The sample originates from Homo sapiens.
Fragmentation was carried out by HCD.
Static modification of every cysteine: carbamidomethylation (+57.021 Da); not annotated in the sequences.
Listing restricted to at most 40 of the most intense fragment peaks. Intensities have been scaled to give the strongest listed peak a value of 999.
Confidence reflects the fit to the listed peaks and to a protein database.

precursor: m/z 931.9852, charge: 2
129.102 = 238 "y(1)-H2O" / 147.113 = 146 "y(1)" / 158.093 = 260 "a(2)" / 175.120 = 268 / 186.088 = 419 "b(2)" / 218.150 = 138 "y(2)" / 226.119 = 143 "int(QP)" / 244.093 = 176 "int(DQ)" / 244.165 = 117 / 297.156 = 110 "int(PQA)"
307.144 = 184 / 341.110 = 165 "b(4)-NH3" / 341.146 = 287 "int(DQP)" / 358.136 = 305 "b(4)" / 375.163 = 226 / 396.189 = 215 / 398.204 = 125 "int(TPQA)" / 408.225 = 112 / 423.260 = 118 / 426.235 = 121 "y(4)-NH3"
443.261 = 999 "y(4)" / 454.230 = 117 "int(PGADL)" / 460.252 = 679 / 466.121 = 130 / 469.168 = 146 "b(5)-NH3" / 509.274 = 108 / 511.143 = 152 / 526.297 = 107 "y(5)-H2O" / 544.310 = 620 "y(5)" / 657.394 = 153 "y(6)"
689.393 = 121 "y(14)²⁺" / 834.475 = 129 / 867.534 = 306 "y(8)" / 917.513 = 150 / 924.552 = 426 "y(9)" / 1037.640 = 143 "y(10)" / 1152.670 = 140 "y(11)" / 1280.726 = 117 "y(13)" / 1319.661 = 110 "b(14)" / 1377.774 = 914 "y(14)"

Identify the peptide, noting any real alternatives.
NAGDQPGADLGPLITPQAK
Assignment confidence: secure
Runners-up: none close